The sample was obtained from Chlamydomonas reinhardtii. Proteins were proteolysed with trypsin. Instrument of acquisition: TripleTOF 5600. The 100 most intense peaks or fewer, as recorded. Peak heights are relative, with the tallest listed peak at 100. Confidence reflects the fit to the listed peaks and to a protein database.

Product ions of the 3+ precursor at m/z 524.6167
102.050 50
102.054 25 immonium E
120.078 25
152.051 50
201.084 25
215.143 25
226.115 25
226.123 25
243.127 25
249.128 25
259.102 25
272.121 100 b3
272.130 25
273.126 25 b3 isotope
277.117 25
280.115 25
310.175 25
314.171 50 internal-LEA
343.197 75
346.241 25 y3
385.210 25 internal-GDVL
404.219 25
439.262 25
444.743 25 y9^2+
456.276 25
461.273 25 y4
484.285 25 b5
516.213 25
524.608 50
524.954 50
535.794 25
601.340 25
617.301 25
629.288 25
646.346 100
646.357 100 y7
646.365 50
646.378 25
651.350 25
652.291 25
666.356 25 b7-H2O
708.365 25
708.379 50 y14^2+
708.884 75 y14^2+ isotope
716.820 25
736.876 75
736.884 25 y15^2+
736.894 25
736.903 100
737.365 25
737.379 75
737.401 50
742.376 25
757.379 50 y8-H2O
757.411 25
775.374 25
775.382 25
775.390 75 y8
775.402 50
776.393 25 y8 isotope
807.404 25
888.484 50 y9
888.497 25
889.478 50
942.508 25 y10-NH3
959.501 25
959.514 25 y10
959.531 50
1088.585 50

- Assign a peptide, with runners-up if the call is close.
  1. VGDVLEAIEGGADKAK 0.99

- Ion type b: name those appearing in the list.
  b3 and b5.

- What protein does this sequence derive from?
  Uncharacterized protein (CHLRE_13g567600v5, A8HRZ4), residues 157 to 172.

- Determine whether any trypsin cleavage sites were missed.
  1; cleavage was missed after K14.